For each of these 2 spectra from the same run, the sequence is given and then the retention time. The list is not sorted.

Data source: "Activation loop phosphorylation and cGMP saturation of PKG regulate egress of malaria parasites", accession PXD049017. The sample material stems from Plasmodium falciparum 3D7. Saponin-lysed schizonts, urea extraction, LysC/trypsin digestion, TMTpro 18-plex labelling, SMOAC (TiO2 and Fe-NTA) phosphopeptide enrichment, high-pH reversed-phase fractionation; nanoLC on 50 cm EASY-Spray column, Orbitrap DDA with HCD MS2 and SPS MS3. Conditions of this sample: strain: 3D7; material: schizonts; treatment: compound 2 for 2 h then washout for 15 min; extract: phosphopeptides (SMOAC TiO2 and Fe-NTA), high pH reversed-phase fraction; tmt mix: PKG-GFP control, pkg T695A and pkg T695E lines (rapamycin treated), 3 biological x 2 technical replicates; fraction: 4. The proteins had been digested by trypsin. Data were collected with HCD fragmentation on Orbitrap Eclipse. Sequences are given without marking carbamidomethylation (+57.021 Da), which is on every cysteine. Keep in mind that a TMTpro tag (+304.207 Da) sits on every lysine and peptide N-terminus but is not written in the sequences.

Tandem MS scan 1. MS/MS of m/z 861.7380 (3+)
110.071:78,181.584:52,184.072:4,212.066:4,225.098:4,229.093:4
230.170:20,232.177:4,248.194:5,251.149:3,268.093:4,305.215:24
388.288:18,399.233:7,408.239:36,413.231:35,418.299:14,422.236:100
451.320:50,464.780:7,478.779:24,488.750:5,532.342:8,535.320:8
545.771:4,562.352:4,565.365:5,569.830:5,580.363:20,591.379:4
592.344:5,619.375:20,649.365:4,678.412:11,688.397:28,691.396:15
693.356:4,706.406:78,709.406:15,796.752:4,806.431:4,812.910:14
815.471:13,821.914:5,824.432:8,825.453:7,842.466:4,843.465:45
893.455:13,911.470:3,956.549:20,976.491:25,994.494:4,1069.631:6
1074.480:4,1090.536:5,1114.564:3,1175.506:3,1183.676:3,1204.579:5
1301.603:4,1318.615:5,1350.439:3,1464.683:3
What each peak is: y1 +K at 451.32, y2 +E at 580.36, y3 +E at 709.41, y4 +D at 824.43, b1 +L at 418.30, b2 +N at 532.34, b3 +S at 619.38, b4 +S at 706.41, b5 +H at 843.47, b5 2+ at 422.24, b6 +I at 956.55, b6 2+ at 478.78, b7 +I at 1069.63, b7 2+ at 535.32, b8 +N at 1183.68, b8 2+ at 592.34, b9 2+ +N at 649.37, y2-H2O at 562.35, y3-H2O at 691.40, y5-H3PO4 at 893.46, b4-H2O at 688.40, b5-H2O at 825.45, b5-H2O 2+ at 413.23, a3 at 591.38, a4 at 678.41, a5 at 815.47, internal SH at 225.10, internal NN at 229.09, internal HI at 251.15, imm H at 110.07, intact tag at 305.22
Candidate peptides:
1) LNSSHIINNNT[Phospho]S[Phospho]DEEK	secure
Recorded at 72.0 min

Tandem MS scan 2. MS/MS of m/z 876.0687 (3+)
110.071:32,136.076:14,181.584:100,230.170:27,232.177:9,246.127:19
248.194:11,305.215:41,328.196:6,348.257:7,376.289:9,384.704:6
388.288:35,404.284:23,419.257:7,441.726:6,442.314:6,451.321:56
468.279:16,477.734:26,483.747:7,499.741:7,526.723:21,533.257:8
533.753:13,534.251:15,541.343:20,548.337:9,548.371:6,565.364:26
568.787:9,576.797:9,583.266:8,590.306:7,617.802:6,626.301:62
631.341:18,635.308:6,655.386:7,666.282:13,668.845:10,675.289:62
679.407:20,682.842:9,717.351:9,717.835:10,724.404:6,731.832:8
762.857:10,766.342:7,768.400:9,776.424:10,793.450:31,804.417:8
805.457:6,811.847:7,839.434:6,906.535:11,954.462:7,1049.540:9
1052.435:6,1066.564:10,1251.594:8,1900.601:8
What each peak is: y1 +K at 451.32, y2 +N at 565.36, y3 +N at 679.41, y4 +N at 793.45, y5 +I at 906.54, y6 +C at 1066.56, b1 +V at 404.28, b2 +H at 541.34, b3 +N at 655.39, b3 2+ at 328.20, b6 +S[Phospho]DD at 1052.44, b6 2+ at 526.72, b7 2+ +L at 583.27, y2-NH3 at 548.34, y4-NH3 at 776.42, y6-NH3 at 1049.54, b4-H3PO4 at 724.40, b5-H3PO4 at 839.43, b6-H3PO4 at 954.46, b6-H3PO4 2+ at 477.73, b9-H3PO4 2+ at 675.29, b10-H3PO4 2+ at 731.83, b11-H3PO4 2+ at 811.85, a1 at 376.29, imm H at 110.07, intact tag at 305.22
Candidate peptides:
1) VHNS[Phospho]DDLS[Phospho]DICINNNK	secure
Recorded at 83.3 min